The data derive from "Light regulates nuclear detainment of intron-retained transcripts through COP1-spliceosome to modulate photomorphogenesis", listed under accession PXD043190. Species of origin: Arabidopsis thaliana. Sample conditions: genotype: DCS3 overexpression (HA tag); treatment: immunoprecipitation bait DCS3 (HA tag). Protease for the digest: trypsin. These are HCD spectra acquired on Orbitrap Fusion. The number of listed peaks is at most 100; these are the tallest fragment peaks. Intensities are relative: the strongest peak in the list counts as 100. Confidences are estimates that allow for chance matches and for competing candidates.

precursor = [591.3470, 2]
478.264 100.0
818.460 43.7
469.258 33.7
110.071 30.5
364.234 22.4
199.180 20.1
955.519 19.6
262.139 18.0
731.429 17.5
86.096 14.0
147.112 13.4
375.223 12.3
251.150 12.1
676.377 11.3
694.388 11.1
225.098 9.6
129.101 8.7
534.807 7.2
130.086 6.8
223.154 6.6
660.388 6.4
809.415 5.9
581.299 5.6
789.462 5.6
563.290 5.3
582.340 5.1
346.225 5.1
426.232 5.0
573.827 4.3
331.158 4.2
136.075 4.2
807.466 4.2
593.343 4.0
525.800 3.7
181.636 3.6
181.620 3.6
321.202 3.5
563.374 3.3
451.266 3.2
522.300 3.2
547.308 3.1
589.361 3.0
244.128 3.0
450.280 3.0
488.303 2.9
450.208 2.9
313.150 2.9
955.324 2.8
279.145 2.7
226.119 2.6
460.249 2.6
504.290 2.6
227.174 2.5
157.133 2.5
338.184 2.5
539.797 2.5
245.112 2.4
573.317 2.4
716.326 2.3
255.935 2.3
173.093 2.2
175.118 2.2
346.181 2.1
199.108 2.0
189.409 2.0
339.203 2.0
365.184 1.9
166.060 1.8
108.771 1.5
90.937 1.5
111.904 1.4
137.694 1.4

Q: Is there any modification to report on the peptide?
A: Nope.

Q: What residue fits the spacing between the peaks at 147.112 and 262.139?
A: The interval measures 115.027 and matches aspartate (D), residue mass 115.027.

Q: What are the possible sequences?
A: LIHSAATILDK
Chance of being right: 0.99

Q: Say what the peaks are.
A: 86.096 -> imm(L/I), 110.071 -> imm(H), 129.101 -> y1-H2O+, 130.086 -> y1-NH3+, 147.112 -> y1+, 173.093 -> internal-AT, 199.180 -> a2+, 223.154 -> internal-IH-CO, 225.098 -> internal-HS, 227.174 -> b2+, 244.128 -> y2-H2O+, 245.112 -> y2-NH3+, 251.150 -> internal-IH, 262.139 -> y2+, 338.184 -> internal-IHS, 346.225 -> b3-H2O+, 364.234 -> b3+, 375.223 -> y3+, 451.266 -> b4+, 469.258 -> y9-H2O++, 478.264 -> y9++, 488.303 -> y4+, 504.290 -> b5-H2O+, 522.300 -> b5+, 525.800 -> y10-H2O++, 534.807 -> y10++, 582.340 -> prec-H2O++, 589.361 -> y5+, 593.343 -> b6+, 660.388 -> y6+, 676.377 -> b7-H2O+, 694.388 -> b7+, 731.429 -> y7+, 789.462 -> b8-H2O+, 807.466 -> b8+, 818.460 -> y8+, 955.519 -> y9+

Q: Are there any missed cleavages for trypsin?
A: None present.

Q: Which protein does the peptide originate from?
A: DExH-box ATP-dependent RNA helicase DExH12 (BRR2A, Q9SYP1), residues 980 to 990 (other genes whose proteins hold it: 8).

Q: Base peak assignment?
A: The identity of the m/z 478.264 peak is y9++: the last 9 residues (HSAATILDK), charge 2+.

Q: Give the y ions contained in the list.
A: y1, y2, y3, y4, y5, y6, y7, y8, y9 and y10.